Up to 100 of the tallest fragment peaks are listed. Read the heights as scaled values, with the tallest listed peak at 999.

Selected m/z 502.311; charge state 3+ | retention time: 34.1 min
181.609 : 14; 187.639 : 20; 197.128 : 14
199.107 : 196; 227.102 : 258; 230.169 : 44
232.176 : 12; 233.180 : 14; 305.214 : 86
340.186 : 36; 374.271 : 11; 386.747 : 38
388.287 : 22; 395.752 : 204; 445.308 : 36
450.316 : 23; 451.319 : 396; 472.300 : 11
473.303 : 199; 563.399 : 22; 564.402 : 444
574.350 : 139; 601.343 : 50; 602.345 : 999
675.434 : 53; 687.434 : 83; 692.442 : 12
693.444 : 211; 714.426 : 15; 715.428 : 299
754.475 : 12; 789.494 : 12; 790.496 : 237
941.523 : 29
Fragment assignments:
451.319 → y1 +K[TMTpro]
564.402 → y2 +L
693.444 → y3 +E
790.496 → y4 +P
395.752 → y4++
473.303 → b2 +[TMTpro]-PA
602.345 → b3 +E
715.428 → b4 +I
941.523 → b6 +PE
675.434 → y3-H2O
386.747 → y4-H2O++
374.271 → a1
445.308 → a2
574.350 → a3
687.434 → a4
199.107 → PE-CO internal
227.102 → PE internal
340.186 → EIP internal
305.214 → intact tag
Proposed peptide: [TMTpro]-PAEIPELK[TMTpro] - 0.99
Modifications: a TMTpro tag on the N-terminus and a TMTpro tag on K8; Elemental formula: C57[13C]14H119N11[15N]4O19; Intensity explained: 93%; Backbone bonds with an ion: 6 of 7; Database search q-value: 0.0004; Protein match: Kanadaptin (SLC4A1AP, Q9BWU0); Protein positions: 526-533

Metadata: Sampled organism(s): Homo sapiens. Digestion enzyme: trypsin. These are HCD spectra acquired on Orbitrap Eclipse.